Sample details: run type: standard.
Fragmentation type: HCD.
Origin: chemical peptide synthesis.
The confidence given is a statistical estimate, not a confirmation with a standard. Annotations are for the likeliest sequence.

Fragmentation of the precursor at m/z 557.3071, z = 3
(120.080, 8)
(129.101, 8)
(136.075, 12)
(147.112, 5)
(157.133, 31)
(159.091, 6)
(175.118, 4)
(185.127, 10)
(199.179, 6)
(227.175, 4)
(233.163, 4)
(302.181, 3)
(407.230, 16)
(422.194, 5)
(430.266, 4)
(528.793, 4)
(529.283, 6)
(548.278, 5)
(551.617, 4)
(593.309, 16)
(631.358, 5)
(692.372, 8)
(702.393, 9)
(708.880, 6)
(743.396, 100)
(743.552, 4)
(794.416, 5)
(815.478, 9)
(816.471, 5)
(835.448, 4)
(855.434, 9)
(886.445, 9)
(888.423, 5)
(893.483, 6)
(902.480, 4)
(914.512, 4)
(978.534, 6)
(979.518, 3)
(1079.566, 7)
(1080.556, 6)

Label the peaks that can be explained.
| m/z | ion |
|---|---|
| 743.396 | y11 2+ |
| 157.133 | a2 |
| 407.230 | y3 |
| 593.309 | y4 |
| 136.075 | imm(Y) |
| 185.127 | b2 |
| 855.434 | y6 |
| 815.478 | b7 |
| 702.393 | b6 |
| 129.101 | y1-H2O |
| 692.372 | y5 |
| 978.534 | b8 |
| 159.091 | imm(W) |
| 794.416 | int PRTYLY |
| 147.112 | y1 |

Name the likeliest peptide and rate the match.
ALPRTYLYVWPYK (0.99)

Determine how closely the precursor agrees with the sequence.
That is an error of -2.0 ppm, since the calculated m/z is 557.3082.

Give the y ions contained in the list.
y1, y3, y4, y5, y6 and y11.